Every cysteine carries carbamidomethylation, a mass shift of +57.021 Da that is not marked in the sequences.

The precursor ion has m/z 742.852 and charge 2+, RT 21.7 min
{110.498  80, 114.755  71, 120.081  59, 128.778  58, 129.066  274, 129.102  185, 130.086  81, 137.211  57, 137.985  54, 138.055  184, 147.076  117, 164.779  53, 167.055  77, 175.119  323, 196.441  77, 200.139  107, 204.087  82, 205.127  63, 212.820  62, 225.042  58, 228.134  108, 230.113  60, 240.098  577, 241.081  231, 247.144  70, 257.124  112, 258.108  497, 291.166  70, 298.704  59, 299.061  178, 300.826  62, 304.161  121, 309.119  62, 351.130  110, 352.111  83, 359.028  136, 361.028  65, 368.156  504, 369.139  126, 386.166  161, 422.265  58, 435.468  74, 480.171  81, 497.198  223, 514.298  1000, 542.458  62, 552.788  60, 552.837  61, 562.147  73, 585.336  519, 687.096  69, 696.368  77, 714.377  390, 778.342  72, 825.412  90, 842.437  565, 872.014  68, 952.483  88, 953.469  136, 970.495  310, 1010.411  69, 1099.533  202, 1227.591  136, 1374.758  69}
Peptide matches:
1. EQQEQQEAPIER | very high, 99%
Chemical formula: C60H97N19O25
Theoretical neutral mass: 1483.6903 Da
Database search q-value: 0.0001
Protein: Rab GTPase-activating protein 1 (RABGAP1, A0A671XC48)
Peaks accounted for: 175.119 (y1+); 230.113 (a2+); 240.098 (b2-H2O+); 241.081 (b2-NH3+); 257.124 (int QQ); 258.108 (b2+); 304.161 (y2+); 368.156 (b3-H2O+); 369.139 (b3-NH3+); 386.166 (b3+); 497.198 (b4-H2O+); 514.298 (y4+); 585.336 (y5+); 696.368 (y6-H2O+); 714.377 (y6+); 825.412 (y7-NH3+); 842.437 (y7+); 952.483 (y8-H2O+); 953.469 (y8-NH3+); 970.495 (y8+); 1099.533 (y9+); 1227.591 (y10+)

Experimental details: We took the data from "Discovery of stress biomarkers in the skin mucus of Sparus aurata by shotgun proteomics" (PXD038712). Sample: Sparus aurata. Experimental condition: material: skin mucus; treatment: hypoxia. Digestion enzyme: trypsin. Instrument | Q Exactive.